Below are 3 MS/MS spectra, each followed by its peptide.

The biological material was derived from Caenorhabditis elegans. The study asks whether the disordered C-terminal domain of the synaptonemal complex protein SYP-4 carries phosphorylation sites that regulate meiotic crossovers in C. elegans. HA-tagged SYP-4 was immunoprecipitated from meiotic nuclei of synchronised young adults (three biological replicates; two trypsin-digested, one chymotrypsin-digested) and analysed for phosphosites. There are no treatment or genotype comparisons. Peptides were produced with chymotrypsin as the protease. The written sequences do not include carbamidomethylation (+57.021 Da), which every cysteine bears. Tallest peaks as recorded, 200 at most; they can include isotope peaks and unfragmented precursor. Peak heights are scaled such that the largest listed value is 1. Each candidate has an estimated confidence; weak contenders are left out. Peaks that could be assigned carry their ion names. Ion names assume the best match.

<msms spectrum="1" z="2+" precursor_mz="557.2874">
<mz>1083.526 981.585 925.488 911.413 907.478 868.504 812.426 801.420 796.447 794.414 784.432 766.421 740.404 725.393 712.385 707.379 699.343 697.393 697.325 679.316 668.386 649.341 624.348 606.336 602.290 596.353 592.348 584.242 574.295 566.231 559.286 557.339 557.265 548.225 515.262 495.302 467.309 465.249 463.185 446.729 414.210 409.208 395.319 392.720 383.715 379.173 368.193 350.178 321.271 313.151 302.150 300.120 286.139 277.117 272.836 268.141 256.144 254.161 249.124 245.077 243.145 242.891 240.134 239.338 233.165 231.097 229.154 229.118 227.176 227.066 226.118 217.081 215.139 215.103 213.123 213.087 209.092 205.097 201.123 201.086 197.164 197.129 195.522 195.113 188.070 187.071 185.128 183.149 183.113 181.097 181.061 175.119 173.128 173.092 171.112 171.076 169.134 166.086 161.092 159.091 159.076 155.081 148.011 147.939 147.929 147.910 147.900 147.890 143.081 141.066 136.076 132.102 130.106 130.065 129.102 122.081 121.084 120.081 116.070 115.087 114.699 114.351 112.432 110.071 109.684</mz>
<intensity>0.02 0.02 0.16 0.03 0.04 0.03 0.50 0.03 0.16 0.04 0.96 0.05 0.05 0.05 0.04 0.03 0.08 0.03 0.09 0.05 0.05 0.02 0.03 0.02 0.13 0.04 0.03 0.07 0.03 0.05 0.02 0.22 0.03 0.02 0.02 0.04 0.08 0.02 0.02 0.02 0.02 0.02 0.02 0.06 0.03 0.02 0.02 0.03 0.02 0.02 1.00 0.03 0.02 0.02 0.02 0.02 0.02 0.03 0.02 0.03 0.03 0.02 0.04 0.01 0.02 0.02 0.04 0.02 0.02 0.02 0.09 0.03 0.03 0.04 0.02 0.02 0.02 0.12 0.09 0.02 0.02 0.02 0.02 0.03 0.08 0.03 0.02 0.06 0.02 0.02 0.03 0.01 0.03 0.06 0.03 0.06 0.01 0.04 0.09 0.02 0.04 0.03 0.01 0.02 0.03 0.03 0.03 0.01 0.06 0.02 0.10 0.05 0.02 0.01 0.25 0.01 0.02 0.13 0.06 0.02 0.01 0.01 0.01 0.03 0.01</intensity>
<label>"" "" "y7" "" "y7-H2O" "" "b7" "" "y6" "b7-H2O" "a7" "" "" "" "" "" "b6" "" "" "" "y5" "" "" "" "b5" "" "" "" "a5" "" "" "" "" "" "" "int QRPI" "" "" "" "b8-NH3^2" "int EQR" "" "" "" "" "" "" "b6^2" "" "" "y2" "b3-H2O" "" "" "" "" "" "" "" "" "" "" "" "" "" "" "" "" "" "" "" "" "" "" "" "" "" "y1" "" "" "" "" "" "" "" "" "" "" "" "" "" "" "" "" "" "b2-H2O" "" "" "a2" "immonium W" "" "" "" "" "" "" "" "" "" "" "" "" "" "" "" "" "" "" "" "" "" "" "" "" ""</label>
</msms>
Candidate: STEQRPIPW
ID confidence: very high, 99%

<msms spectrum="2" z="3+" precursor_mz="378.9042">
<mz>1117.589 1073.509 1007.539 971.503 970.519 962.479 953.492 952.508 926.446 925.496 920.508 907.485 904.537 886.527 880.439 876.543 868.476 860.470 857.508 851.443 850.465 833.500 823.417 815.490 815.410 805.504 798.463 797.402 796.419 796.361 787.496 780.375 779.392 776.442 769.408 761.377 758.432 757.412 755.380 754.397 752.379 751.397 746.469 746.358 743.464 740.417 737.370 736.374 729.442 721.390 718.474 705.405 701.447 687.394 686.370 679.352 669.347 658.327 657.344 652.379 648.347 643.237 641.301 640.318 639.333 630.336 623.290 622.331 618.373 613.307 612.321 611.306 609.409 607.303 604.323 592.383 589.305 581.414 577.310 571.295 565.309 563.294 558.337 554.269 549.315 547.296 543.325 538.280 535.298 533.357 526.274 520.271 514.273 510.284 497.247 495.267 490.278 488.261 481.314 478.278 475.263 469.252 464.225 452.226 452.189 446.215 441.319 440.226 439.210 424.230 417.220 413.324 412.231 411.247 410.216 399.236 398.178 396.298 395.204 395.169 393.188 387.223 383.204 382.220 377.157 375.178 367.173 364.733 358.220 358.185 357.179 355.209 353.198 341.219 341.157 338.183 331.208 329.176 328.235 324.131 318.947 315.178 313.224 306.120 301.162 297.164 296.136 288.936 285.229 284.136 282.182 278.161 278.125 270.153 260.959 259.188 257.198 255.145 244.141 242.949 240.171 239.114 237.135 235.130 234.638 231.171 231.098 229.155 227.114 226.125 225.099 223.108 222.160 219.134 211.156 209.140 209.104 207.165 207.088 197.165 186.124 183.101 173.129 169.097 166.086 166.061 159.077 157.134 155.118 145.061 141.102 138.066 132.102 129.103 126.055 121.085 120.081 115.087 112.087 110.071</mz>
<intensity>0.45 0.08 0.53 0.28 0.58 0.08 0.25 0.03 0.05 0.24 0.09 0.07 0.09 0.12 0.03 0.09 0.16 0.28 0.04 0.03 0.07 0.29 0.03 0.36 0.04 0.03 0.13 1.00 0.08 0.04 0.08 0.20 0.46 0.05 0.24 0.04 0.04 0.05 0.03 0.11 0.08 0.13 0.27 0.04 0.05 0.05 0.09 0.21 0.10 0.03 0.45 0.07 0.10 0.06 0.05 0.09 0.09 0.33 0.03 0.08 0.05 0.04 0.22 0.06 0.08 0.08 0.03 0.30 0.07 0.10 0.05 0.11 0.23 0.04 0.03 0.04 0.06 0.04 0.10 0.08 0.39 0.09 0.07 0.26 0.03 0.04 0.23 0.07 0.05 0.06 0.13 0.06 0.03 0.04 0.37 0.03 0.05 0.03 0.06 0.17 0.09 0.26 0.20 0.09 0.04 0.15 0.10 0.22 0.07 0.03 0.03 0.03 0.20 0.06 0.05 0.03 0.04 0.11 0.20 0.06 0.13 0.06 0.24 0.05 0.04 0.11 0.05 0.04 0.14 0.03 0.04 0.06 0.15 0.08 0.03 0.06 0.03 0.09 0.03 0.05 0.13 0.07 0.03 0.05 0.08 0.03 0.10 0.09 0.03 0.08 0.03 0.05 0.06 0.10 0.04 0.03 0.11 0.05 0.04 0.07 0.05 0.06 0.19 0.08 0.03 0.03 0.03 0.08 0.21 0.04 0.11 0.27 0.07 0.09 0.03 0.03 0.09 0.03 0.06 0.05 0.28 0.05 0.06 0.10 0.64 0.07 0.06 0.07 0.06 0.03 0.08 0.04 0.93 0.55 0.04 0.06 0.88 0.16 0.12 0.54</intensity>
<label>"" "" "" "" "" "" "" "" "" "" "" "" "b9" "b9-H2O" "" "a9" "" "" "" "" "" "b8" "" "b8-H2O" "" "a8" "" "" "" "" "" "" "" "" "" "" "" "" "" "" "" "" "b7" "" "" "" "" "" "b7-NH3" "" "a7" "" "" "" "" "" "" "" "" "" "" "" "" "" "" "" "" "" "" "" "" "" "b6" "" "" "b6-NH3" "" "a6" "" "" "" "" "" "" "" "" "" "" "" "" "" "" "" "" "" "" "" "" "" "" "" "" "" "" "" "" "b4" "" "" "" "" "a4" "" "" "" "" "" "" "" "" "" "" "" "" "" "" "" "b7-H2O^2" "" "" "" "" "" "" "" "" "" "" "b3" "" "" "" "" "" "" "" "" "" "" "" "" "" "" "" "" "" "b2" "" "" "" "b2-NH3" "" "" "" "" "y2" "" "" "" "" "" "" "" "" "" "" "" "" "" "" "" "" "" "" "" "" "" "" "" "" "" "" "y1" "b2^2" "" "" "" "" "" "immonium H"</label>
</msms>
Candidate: KKALPAHSAVL
ID confidence: very high, 99%

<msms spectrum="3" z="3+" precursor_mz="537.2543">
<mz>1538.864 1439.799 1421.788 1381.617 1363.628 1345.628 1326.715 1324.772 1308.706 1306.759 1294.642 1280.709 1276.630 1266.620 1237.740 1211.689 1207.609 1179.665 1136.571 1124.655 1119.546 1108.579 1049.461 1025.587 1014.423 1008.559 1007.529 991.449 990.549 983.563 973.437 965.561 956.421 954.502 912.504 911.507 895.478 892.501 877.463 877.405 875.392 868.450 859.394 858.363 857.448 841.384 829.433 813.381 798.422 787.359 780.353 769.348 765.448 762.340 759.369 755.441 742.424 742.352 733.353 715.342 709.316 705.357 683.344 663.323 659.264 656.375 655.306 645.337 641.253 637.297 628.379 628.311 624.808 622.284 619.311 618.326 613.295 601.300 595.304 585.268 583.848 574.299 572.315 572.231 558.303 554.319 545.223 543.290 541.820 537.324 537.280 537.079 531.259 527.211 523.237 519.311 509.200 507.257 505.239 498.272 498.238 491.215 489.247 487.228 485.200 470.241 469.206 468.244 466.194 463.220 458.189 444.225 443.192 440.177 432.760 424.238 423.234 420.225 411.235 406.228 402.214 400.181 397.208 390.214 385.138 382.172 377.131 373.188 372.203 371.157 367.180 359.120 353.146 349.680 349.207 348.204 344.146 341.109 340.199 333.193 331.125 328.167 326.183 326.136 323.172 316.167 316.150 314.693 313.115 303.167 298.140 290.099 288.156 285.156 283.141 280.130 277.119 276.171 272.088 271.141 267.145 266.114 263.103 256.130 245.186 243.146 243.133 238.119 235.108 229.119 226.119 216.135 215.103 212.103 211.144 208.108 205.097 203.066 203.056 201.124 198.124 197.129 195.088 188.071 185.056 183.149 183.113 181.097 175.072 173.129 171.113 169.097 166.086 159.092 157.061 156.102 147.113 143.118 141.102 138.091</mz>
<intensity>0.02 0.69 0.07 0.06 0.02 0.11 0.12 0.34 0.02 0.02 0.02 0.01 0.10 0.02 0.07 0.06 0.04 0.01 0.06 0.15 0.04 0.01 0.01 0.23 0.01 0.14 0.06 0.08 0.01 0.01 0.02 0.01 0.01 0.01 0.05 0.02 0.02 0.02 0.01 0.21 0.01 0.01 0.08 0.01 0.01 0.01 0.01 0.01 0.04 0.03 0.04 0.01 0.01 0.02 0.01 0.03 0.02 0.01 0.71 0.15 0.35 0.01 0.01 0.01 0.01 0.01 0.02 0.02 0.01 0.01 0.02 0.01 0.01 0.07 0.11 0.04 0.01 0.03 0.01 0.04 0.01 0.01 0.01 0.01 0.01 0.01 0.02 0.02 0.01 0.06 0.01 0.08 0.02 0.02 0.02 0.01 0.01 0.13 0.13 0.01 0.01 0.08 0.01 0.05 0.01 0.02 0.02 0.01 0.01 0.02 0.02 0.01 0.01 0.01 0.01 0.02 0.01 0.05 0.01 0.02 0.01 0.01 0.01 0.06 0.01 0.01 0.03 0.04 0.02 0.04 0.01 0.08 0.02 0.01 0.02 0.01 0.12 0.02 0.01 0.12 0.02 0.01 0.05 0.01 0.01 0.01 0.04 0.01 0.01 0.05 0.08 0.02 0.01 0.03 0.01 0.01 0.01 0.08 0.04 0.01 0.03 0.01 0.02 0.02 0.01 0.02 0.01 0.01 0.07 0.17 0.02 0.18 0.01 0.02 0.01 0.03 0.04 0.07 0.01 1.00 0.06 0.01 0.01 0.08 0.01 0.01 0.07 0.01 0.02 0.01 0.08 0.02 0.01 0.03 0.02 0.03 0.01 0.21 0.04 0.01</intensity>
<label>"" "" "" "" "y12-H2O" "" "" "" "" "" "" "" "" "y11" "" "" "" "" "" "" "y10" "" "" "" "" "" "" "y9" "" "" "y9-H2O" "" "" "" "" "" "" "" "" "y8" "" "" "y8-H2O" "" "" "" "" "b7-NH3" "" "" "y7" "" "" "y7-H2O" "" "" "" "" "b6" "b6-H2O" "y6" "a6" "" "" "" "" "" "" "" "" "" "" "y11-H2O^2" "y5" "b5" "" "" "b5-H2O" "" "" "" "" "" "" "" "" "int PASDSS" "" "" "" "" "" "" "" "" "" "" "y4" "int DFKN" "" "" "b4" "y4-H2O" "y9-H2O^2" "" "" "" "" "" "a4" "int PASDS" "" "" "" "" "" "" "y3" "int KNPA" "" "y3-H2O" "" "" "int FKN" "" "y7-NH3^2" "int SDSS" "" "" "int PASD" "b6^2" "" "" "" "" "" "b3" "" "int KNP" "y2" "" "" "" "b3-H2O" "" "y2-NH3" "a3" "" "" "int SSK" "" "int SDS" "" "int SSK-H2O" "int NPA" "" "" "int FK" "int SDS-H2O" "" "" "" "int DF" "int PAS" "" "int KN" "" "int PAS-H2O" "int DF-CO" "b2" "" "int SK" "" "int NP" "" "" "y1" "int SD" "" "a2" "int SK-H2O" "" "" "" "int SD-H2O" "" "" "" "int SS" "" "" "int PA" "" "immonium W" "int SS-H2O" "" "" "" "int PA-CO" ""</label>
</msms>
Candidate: DLDFKNPASDSSKW
ID confidence: very high, 99%